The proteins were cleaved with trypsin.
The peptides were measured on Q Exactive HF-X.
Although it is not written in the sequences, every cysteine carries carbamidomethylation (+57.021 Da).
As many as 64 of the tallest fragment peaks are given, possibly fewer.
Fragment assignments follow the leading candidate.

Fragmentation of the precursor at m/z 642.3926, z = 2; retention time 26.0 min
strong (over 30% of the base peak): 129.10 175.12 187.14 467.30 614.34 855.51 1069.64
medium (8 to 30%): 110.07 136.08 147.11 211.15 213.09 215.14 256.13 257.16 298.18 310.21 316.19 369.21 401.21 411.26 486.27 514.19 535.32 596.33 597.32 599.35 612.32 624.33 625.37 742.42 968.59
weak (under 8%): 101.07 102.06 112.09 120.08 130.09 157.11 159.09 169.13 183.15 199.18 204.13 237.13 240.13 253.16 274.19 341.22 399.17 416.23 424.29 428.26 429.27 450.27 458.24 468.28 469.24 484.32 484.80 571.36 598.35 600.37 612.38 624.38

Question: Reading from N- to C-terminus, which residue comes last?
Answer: It is arginine (R).

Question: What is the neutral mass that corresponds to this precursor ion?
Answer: Mass (neutral) 1282.771 Da, computed as (m/z − 1.00728) × 2.

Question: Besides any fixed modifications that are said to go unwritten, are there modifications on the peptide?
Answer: None.

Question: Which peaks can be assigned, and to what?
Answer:
m/z 102.06: immonium E
m/z 112.09: immonium R-NH3
m/z 157.11: y1-H2O
m/z 175.12: y1
m/z 187.14: a2
m/z 215.14: b2
m/z 298.18: b3-H2O
m/z 316.19: b3
m/z 401.21: y3
m/z 411.26: b4-H2O
m/z 428.26: y7^2
m/z 429.27: b4
m/z 469.24: internal-NKPE
m/z 484.80: y8^2
m/z 535.32: y9^2
m/z 742.42: y6
m/z 855.51: y7
m/z 968.59: y8
m/z 1069.64: y9

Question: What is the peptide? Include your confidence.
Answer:
1. TITILVNKPER (prob. 0.90)